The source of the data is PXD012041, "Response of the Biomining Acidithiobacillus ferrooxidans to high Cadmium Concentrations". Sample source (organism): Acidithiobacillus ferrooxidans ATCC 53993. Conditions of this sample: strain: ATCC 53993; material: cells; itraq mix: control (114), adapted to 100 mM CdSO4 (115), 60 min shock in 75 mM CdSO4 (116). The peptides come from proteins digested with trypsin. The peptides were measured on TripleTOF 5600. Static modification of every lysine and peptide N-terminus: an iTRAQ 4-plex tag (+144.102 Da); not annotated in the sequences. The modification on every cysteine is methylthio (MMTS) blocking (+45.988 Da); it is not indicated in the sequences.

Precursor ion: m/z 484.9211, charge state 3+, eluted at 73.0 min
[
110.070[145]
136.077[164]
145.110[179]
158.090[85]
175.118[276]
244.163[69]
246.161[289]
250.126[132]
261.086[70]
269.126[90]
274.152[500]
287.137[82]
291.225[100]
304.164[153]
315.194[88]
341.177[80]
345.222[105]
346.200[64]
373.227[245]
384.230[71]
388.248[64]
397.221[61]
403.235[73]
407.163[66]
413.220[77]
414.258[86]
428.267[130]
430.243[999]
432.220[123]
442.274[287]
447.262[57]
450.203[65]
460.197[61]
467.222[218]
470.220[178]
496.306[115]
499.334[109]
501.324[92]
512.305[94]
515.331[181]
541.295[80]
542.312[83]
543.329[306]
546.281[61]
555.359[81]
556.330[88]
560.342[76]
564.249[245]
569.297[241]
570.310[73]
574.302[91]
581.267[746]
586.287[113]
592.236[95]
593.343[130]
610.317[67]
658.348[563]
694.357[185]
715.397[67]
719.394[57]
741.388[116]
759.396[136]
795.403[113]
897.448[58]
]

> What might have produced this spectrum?
EVGIDTLNYER
Confidence in the match: 99%

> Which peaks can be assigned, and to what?
| m/z | ion |
|---|---|
| 175.118 | y1 |
| 304.164 | y2 |
| 467.222 | y3 |
| 581.267 | y4 |
| 694.357 | y5 |
| 795.403 | y6 |
| 274.152 | b1 |
| 373.227 | b2 |
| 430.243 | b3 |
| 543.329 | b4 |
| 658.348 | b5 |
| 759.396 | b6 |
| 158.090 | y1-NH3 |
| 287.137 | y2-NH3 |
| 450.203 | y3-NH3 |
| 564.249 | y4-NH3 |
| 741.388 | b6-H2O |
| 246.161 | a1 |
| 345.222 | a2 |
| 515.331 | a4 |
| 136.077 | immonium Y |
| 145.110 | whole tag |

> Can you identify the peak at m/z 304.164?
The peak at m/z 304.164 is assigned to y2, which represents the last 2 residues (ER), charge 1+.

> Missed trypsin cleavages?
There are none.

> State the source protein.
Type IV pilus twitching motility protein PilT (DN052_06875, A0A2W1KU96), residues 178 to 188; number of other genes with the same peptide: 2.